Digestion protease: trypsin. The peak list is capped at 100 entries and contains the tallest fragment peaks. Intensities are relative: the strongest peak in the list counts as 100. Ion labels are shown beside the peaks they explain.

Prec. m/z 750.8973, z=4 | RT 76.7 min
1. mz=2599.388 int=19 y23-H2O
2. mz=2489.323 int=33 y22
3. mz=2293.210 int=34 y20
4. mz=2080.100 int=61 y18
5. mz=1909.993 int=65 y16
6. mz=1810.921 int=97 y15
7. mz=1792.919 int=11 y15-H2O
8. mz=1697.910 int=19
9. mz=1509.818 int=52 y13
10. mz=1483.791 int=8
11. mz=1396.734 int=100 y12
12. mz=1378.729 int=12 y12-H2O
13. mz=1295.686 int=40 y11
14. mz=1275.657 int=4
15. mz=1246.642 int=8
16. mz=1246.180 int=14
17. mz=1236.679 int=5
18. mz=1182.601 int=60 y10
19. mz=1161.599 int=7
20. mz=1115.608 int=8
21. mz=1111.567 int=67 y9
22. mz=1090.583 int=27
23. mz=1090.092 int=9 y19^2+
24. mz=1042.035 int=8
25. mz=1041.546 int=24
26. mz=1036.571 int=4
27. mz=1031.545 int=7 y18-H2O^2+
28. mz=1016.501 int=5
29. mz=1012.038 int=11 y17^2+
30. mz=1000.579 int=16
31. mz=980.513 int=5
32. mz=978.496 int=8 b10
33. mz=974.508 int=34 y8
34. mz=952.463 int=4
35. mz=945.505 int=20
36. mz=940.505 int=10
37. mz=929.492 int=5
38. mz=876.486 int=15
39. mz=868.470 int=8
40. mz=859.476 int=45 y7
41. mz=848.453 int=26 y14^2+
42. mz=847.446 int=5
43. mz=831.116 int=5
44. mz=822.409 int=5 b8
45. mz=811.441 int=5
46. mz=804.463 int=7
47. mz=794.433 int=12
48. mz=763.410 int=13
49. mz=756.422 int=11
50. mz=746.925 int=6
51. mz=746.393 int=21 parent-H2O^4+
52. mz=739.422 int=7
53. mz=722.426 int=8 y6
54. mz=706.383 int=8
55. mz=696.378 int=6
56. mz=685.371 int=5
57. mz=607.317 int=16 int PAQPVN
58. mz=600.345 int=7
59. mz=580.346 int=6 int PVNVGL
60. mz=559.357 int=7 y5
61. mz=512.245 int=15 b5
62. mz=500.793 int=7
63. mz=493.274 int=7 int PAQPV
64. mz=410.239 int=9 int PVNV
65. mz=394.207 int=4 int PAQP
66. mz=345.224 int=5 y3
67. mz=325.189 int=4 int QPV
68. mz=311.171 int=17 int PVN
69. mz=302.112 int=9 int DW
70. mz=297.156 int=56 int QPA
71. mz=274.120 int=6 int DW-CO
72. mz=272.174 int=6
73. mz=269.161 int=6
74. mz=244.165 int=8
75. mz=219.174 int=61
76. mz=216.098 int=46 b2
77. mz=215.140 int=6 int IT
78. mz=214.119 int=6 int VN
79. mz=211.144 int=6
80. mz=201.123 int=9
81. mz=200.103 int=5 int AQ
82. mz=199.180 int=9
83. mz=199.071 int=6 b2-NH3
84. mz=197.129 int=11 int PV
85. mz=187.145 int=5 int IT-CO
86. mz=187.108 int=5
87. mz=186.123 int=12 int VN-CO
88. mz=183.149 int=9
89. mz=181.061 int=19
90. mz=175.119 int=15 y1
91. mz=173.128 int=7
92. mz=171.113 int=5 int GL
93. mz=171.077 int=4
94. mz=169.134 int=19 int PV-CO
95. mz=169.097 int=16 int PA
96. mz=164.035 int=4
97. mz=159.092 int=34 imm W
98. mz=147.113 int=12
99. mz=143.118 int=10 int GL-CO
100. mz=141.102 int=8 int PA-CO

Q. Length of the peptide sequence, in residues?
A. The peptide has 27 residues.

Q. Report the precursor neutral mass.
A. 2999.560 Da, the result of (m/z minus 1.00728) times 4.

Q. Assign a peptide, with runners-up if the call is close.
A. SQPAQPVNVGLVDWITLAHDHYTIAVR - confident
Probably mixed in: LLEAQIASGGVVDPVNSVFLPK (3+), giving y1 (147.113), y2 (244.165), y7 (804.463), b10 (940.505), y9 (1000.579), y10 (1115.608)